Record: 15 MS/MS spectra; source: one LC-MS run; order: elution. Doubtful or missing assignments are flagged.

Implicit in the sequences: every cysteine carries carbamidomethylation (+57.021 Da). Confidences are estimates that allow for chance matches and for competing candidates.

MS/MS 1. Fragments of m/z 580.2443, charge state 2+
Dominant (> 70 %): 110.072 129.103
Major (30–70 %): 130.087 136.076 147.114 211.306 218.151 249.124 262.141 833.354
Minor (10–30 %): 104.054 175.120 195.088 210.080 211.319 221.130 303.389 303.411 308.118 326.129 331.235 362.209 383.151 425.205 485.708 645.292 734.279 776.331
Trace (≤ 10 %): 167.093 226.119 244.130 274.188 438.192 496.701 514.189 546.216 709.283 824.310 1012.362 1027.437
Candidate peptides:
1) MGHGMGYYDK isolated at M+1 (confident)
Chemical formula: C50H71N13O15S2 | Calculated mass: 1157.4634 Da | Matched intensity: 67% | Backbone bonds with an ion: 8 of 9 | Measured neutral mass: 1158.474 Da (M+1 peak)
Peak labels: y1 at 147.11 | y2 at 262.14 | y3 at 425.21 | y5 at 645.29 | y6 at 776.33 | y7 at 833.35 | y8++ at 485.71 | y9 at 1027.44 | b3 at 326.13 | b4 at 383.15 | b5 at 514.19 | b7 at 734.28 | b9 at 1012.36 | y1-H2O at 129.10 | y1-NH3 at 130.09 | y2-H2O at 244.13 | b3-H2O at 308.12 | internal-GH-CO at 167.09 | internal-GH at 195.09 | Imm-M at 104.05 | Imm-H at 110.07 | Imm-Y at 136.08

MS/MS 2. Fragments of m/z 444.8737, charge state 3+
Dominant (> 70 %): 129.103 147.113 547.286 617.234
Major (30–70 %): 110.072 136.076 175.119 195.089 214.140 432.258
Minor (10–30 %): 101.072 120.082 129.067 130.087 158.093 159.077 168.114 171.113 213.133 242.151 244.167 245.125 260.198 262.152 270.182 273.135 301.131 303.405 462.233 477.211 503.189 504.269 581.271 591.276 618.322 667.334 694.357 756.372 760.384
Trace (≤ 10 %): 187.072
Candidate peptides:
1) HYSDNPADAVSR isolated at M+1 (confident)
Chemical formula: C55H82N18O21 | Calculated mass: 1330.5902 Da | Matched intensity: 45% | Backbone bonds with an ion: 8 of 11 | Measured neutral mass: 1331.599 Da (M+1 peak)
Peak labels: y1 at 175.12 | y2 at 262.15 | y4 at 432.26 | y5 at 547.29 | y6 at 618.32 | b2 at 301.13 | b4 at 503.19 | b5 at 617.23 | y1-NH3 at 158.09 | y2-NH3 at 245.13 | a2 at 273.14 | internal-AD-CO at 159.08 | internal-AV at 171.11 | internal-AD at 187.07 | Imm-H at 110.07 | Imm-Y at 136.08

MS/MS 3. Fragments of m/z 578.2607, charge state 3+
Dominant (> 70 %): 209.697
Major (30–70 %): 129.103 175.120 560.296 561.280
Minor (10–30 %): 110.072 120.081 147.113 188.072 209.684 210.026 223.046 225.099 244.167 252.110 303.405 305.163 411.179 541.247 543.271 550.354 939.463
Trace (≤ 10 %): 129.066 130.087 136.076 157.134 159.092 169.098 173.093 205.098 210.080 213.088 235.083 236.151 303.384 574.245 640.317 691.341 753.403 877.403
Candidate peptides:
1) SHWYPSPDAGTSGNQK isolated at M+1 (leaning)
Measured neutral mass: 1731.760 Da (M+1 peak)
Peak labels: y1 at 147.11 | y7 at 691.34 | y9 at 877.40 | b2 at 225.10 | b3 at 411.18 | b4 at 574.25 | y1-H2O at 129.10 | y1-NH3 at 130.09 | Imm-H at 110.07 | Imm-Y at 136.08 | Imm-W at 159.09

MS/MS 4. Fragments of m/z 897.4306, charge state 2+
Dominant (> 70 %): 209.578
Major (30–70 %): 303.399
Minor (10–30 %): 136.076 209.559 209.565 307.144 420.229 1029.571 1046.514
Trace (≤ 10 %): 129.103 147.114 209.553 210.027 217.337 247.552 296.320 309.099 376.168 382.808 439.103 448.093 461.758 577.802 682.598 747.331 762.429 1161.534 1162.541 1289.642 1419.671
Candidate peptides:
1) NPYEKDPQQCILCK isolated at M+1 (fairly confident)
Chemical formula: C76H121N21O25S2 | Calculated mass: 1791.8284 Da | Matched intensity: 27% | Backbone bonds with an ion: 6 of 13 | Measured neutral mass: 1792.847 Da (M+1 peak)
Peak labels: y1 at 147.11 | y2 at 307.14 | y3 at 420.23 | y8 at 1046.51 | y9 at 1161.53 | y10 at 1289.64 | b6 at 747.33 | y1-H2O at 129.10 | Imm-Y at 136.08 | y9 13C at 1162.54

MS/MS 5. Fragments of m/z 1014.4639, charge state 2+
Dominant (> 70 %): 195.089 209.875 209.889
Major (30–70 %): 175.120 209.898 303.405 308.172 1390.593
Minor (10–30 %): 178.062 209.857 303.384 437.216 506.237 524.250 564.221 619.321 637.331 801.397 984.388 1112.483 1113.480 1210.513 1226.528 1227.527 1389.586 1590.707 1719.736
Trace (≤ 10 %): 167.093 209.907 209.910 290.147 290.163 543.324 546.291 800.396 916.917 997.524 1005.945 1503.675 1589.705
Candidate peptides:
1) GHIESLYN(+0.98)KYQECNDR isolated at M+1 (leaning)
2) GHIESLYNKYQECNDR isolated at M+2 (doubtful)
The 1 Da shift has two readings: isotope or deamidation.
Measured neutral mass: 2026.913 Da (M+1 peak)
Peak labels (best match): y1 at 175.12 | y2 at 290.15 | y4 at 564.22 | y7 at 984.39 | y8 at 1112.48 | y11 at 1503.68 | y12 at 1590.71 | y13 at 1719.74 | y14++ at 916.92 | b2 at 195.09 | b3 at 308.17 | b4 at 437.22 | b5 at 524.25 | b6 at 637.33 | b7 at 800.40 | b3-H2O at 290.16 | b5-H2O at 506.24 | b6-H2O at 619.32 | a2 at 167.09 | b7 13C at 801.40 | y8 13C at 1113.48

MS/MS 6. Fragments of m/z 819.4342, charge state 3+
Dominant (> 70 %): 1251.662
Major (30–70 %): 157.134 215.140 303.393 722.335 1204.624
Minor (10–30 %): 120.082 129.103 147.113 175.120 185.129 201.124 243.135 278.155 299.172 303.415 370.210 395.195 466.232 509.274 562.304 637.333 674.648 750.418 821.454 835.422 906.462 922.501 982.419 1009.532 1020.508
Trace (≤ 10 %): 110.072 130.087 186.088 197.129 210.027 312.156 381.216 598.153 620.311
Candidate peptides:
1) ALNALCNGLM(+15.99)KELSTALQQFSK isolated at M+3 (tentative)
2) ALNALCN(+0.98)GLM(+15.99)KELSTALQQFSK isolated at M+2 (tentative)
The 1 Da shift has two readings: isotope or deamidation.
Measured neutral mass: 2455.281 Da (M+3 peak)
Peak labels (best match): y1 at 147.11 | y3 at 381.22 | y4 at 509.27 | y5 at 637.33 | y6 at 750.42 | y7 at 821.45 | y8 at 922.50 | y9 at 1009.53 | y11 at 1251.66 | b2 at 185.13 | b3 at 299.17 | b4 at 370.21 | y1-H2O at 129.10 | y1-NH3 at 130.09 | y5-NH3 at 620.31 | a2 at 157.13 | internal-NA at 186.09 | internal-LS at 201.12 | internal-EL-CO at 215.14 | internal-EL at 243.14 | Imm-F at 120.08

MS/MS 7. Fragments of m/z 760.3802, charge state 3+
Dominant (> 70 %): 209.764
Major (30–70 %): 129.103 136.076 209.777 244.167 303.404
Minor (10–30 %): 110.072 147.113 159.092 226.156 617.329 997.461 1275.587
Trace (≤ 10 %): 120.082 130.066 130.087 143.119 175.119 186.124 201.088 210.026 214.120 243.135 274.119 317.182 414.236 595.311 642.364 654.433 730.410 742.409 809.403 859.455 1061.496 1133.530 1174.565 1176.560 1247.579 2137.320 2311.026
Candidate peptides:
1) VAKDTVQSWENCELNENLK isolated at M+2 (fairly confident)
Chemical formula: C96H153N27O35S | Calculated mass: 2276.0743 Da | Matched intensity: 24% | Backbone bonds with an ion: 7 of 18 | Measured neutral mass: 2278.119 Da (M+2 peak)
Peak labels: y1 at 147.11 | y5 at 617.33 | y6 at 730.41 | y7 at 859.46 | y9 at 1133.53 | b4 at 414.24 | b7 at 742.41 | y1-H2O at 129.10 | y1-NH3 at 130.09 | a2 at 143.12 | Imm-W at 159.09

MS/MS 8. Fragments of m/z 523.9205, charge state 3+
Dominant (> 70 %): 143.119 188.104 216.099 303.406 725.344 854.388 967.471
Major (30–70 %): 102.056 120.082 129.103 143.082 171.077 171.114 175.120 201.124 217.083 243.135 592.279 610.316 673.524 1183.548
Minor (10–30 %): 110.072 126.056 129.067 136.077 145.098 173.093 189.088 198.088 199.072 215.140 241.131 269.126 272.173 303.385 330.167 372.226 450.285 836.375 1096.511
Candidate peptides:
1) NTAVSELEDCFKR isolated at M+1 (confident)
Chemical formula: C65H105N19O24S | Calculated mass: 1567.7301 Da | Matched intensity: 71% | Backbone bonds with an ion: 9 of 12 | Measured neutral mass: 1568.740 Da (M+1 peak)
Peak labels: y1 at 175.12 | y3 at 450.29 | y4 at 610.32 | y5 at 725.34 | y6 at 854.39 | y7 at 967.47 | y8 at 1096.51 | y9 at 1183.55 | y9++ at 592.28 | b2 at 216.10 | y6-H2O at 836.38 | b2-H2O at 198.09 | b2-NH3 at 199.07 | b3-H2O at 269.13 | a2 at 188.10 | internal-AV-CO at 143.12 | internal-TA-CO at 145.10 | internal-AV at 171.11 | internal-TA at 173.09 | internal-SE-CO at 189.09 | internal-EL-CO at 215.14 | internal-SE at 217.08 | internal-EL at 243.14 | internal-SEL at 330.17 | Imm-E at 102.06 | Imm-F at 120.08

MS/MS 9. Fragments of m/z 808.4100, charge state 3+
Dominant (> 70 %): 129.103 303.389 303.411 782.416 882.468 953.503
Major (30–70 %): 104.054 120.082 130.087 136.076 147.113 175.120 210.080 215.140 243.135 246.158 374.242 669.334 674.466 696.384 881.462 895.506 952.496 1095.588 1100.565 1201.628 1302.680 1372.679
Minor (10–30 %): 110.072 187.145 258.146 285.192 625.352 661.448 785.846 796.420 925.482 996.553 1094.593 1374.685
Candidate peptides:
1) FKESETLSAGNDFTIINVDGHK isolated at M+1 (fairly confident)
Chemical formula: C106H164N28O37 | Calculated mass: 2421.1812 Da | Matched intensity: 28% | Backbone bonds with an ion: 6 of 21 | Measured neutral mass: 2422.208 Da (M+1 peak)
Peak labels: y1 at 147.11 | y6 at 669.33 | y7 at 782.42 | y8 at 895.51 | y9 at 996.55 | y12 at 1372.68 | y1-H2O at 129.10 | y1-NH3 at 130.09 | Imm-H at 110.07 | Imm-F at 120.08

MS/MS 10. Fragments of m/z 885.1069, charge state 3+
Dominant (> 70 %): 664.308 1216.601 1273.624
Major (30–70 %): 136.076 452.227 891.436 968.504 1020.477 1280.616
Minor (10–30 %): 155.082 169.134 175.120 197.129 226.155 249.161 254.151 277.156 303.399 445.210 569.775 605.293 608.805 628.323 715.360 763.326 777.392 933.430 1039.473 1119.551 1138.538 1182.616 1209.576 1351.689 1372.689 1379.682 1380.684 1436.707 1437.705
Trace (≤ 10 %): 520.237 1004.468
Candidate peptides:
1) YIYDRCPAVAAVGPVENLPDYNR isolated at M+1 (confident)
Chemical formula: C118H178N32O36S | Calculated mass: 2651.2802 Da | Matched intensity: 81% | Backbone bonds with an ion: 14 of 22 | Measured neutral mass: 2652.299 Da (M+1 peak)
Peak labels: y1 at 175.12 | y3 at 452.23 | y5 at 664.31 | y6 at 777.39 | y7 at 891.44 | y8 at 1020.48 | y9 at 1119.55 | y10 at 1216.60 | y10++ at 608.81 | y11 at 1273.62 | y12 at 1372.69 | b2 at 277.16 | b8 at 1039.47 | b8++ at 520.24 | b9 at 1138.54 | b9++ at 569.78 | b10 at 1209.58 | b10++ at 605.29 | b11 at 1280.62 | b12 at 1379.68 | b13 at 1436.71 | a2 at 249.16 | a12 at 1351.69 | internal-GP at 155.08 | internal-PV-CO at 169.13 | internal-PV at 197.13 | internal-VGP at 254.15 | Imm-Y at 136.08 | b12 13C at 1380.68 | b13 13C at 1437.71

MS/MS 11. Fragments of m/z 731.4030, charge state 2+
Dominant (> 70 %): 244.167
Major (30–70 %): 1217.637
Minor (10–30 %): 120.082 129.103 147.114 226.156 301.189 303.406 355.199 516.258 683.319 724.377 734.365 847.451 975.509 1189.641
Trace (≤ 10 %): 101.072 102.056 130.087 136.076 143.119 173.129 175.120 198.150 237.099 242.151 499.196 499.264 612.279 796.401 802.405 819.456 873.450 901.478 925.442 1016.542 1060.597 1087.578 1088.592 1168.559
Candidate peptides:
1) RPFDFAIQLEPK isolated at M+1 (confident)
Chemical formula: C69H105N17O18 | Calculated mass: 1459.7823 Da | Matched intensity: 70% | Backbone bonds with an ion: 7 of 11 | Measured neutral mass: 1460.791 Da (M+1 peak)
Peak labels: y1 at 147.11 | y2 at 244.17 | b4 at 516.26 | b6 at 734.37 | b7 at 847.45 | b8 at 975.51 | b9 at 1088.59 | b10 at 1217.64 | y1-H2O at 129.10 | y1-NH3 at 130.09 | y2-H2O at 226.16 | y3-H2O at 355.20 | y10-H2O at 1189.64 | a7 at 819.46 | a9 at 1060.60 | internal-IQ at 242.15 | Imm-Q at 101.07 | Imm-E at 102.06 | Imm-F at 120.08

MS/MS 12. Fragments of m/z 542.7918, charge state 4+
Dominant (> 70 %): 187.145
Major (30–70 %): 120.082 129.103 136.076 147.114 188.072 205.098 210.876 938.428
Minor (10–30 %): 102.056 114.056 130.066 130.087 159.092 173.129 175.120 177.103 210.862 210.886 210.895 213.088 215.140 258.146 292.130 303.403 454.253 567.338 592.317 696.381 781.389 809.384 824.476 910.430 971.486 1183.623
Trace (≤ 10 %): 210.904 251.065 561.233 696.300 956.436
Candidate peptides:
1) TIGFSIYTTPDFKEIAAHR isolated at M+1 (fairly confident)
Chemical formula: C100H151N25O29 | Calculated mass: 2166.1110 Da | Matched intensity: 39% | Backbone bonds with an ion: 7 of 18 | Measured neutral mass: 2167.138 Da (M+1 peak)
Peak labels: y1 at 175.12 | y4 at 454.25 | y5 at 567.34 | y6 at 696.38 | y7 at 824.48 | y10 at 1183.62 | y10++ at 592.32 | b2 at 215.14 | a2 at 187.15 | internal-GFS at 292.13 | Imm-E at 102.06 | Imm-F at 120.08 | Imm-Y at 136.08

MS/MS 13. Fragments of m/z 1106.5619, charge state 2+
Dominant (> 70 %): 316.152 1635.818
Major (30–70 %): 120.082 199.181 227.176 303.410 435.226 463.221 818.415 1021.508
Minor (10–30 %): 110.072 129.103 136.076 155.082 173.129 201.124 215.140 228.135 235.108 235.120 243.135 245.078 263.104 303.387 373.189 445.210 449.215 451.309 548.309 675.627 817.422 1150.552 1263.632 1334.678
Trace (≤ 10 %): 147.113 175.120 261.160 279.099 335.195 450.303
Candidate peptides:
1) SLDFLPGFALEGFPNRDSTK isolated at M+1 (confident)
Chemical formula: C101H151N25O31 | Calculated mass: 2210.1008 Da | Matched intensity: 63% | Backbone bonds with an ion: 11 of 19 | Measured neutral mass: 2211.109 Da (M+1 peak)
Peak labels: y1 at 147.11 | y3 at 335.20 | y7 at 817.42 | y9 at 1021.51 | y10 at 1150.55 | y11 at 1263.63 | y12 at 1334.68 | y15 at 1635.82 | y15++ at 818.42 | b2 at 201.12 | b3 at 316.15 | b4 at 463.22 | y1-H2O at 129.10 | b4-H2O at 445.21 | a2 at 173.13 | a4 at 435.23 | internal-PG at 155.08 | internal-LE-CO at 215.14 | internal-DF-CO at 235.11 | internal-LE at 243.14 | internal-FL at 261.16 | internal-DF at 263.10 | internal-PGFA at 373.19 | Imm-F at 120.08

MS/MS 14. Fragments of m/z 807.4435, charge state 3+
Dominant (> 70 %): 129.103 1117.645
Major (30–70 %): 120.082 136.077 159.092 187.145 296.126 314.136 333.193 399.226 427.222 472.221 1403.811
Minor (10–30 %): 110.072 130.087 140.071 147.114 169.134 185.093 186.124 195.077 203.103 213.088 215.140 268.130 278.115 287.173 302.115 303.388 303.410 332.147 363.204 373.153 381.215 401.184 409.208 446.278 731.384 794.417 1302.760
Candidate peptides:
1) ETTIVWDAVTGKPLYNALLWK isolated at M+2 (fairly confident)
Chemical formula: C115H176N26O31 | Calculated mass: 2417.2995 Da | Matched intensity: 66% | Backbone bonds with an ion: 7 of 20 | Measured neutral mass: 2419.309 Da (M+2 peak)
Peak labels: y1 at 147.11 | y2 at 333.19 | y3 at 446.28 | y9 at 1117.65 | y11 at 1302.76 | y12 at 1403.81 | b3 at 332.15 | y1-H2O at 129.10 | y1-NH3 at 130.09 | b2-H2O at 213.09 | b3-H2O at 314.14 | b4-H2O at 427.22 | a2 at 203.10 | internal-GK at 186.12 | internal-TI-CO at 187.15 | internal-TI at 215.14 | internal-YN at 278.12 | internal-TGK at 287.17 | internal-WD at 302.12 | internal-WDA at 373.15 | internal-VWD at 401.18 | internal-VWDA at 472.22 | Imm-Y at 136.08 | Imm-W at 159.09

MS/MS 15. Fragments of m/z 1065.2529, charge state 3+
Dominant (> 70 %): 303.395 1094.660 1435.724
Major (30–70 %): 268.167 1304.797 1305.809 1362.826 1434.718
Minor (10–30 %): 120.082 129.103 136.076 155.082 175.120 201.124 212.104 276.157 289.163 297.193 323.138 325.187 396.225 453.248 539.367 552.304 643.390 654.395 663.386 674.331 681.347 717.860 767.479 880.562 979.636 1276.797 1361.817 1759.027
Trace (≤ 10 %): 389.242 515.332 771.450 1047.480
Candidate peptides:
1) RLGIVDLLVDPLGPGLQ(+0.98)PAEQNTIEYLEK isolated at M+2 (tentative)
2) RLGIVDLLVDPLGPGLQPAEQNTIEYLEK isolated at M+3 (tentative)
The 1 Da shift has two readings: isotope or deamidation.
Measured neutral mass: 3192.737 Da (M+2 peak)
Peak labels (best match): y2 at 276.16 | y3 at 389.24 | y4 at 552.30 | y5 at 681.35 | y12 at 1434.72 | y12++ at 717.86 | b5 at 539.37 | b6 at 654.40 | b7 at 767.48 | b8 at 880.56 | b9 at 979.64 | b10 at 1094.66 | b12 at 1304.80 | b13 at 1361.82 | y1-H2O at 129.10 | a12 at 1276.80 | internal-GP at 155.08 | internal-GPG at 212.10 | internal-PLG at 268.17 | internal-LGPG at 325.19 | Imm-Y at 136.08 | b12 13C at 1305.81 | b13 13C at 1362.83 | y12 13C at 1435.72

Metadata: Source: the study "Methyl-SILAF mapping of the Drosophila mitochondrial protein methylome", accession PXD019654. The specimen is from Drosophila melanogaster. The protease here was trypsin. Fragmentation: HCD.